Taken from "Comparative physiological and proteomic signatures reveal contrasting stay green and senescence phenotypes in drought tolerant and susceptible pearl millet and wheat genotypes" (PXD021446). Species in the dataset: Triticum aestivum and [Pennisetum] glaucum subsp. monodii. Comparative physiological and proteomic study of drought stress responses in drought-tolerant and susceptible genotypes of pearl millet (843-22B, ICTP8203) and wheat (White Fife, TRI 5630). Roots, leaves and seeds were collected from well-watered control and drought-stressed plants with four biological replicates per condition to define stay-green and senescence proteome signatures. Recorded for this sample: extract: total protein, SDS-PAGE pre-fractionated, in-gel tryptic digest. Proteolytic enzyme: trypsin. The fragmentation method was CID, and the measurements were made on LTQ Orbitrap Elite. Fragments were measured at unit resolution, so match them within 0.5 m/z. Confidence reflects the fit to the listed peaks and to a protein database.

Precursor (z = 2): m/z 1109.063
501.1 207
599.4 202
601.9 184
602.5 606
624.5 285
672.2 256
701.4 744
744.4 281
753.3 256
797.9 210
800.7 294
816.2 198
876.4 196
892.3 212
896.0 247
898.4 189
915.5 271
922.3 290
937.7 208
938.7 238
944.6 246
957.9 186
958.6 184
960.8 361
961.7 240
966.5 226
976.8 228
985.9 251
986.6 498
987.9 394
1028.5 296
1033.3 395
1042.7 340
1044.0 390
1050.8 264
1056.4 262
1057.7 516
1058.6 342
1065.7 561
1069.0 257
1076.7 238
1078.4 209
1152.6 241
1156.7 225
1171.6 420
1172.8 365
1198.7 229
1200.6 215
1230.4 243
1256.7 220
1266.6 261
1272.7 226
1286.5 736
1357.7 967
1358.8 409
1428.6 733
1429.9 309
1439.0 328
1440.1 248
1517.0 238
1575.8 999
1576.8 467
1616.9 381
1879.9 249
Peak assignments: y4+ at 602.5; b7-H2O+ at 624.5; y5+ at 701.4; y7-NH3+ at 898.4; y7+ at 915.5; y18++ at 960.8; y8+ at 986.6; y9+ at 1057.7; y9+ M+1 at 1058.6; y10+ at 1171.6; y11+ at 1286.5; y12+ at 1357.7; y12+ M+1 at 1358.8; y13+ at 1428.6; b16+ at 1517.0; y14+ at 1575.8; y14+ M+1 at 1576.8; b19+ at 1879.9
First choice: LLATSGVFAADNAADVVTYYR (99%)
Modified residues: none
Share of listed intensity explained: 43%
Backbone bonds with an ion: 12 of 20
Observed mass: 2216.111 Da